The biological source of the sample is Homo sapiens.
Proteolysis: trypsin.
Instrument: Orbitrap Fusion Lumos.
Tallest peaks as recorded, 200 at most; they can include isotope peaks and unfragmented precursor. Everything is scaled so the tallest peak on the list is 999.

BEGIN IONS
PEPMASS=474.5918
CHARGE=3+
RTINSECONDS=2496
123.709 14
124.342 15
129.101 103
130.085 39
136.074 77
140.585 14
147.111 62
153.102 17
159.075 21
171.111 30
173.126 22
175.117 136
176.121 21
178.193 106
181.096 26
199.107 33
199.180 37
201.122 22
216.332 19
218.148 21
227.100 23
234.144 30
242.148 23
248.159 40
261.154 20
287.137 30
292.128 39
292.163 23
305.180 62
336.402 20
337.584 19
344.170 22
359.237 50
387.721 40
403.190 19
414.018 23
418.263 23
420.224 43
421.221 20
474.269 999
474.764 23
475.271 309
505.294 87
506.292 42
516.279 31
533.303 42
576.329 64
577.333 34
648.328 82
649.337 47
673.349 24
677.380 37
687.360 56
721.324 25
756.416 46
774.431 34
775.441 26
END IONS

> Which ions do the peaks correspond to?
147.111 y1+, 218.148 y2+, 305.180 y3+, 418.263 y4+, 505.294 y5+, 576.329 y6+, 677.380 y7+, 774.431 y8+, 387.721 y8++, 292.163 b2+, 420.224 b3+, 533.303 b4+, 648.328 b5+, 129.101 y1-H2O+, 130.085 y1-NH3+, 201.122 y2-NH3+, 756.416 y8-H2O+, 403.190 b3-NH3+, 516.279 b4-NH3+, 159.075 int(AS), 171.111 int(PT-CO), 181.096 int(PT-H2O), 199.107 int(PT), 242.148 int(QL), 292.128 int(YQ), 136.074 Imm-Y, 577.333 y6+ M+1, 649.337 b5+ M+1, 775.441 y8+ M+1

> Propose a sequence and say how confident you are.
KYQLDPTASISAK, 0.99

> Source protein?
Non-selective voltage-gated ion channel VDAC2 (VDAC2, P45880), residues 235 to 247.

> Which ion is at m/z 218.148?
That peak, m/z 218.148, is y2+: the last 2 residues (AK), charge 1+.

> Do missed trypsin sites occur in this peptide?
Cleavage did not occur after K1; the total is 1.

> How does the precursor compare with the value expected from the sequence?
m/z calculated: 474.5927. Resulting error: -1.8 ppm.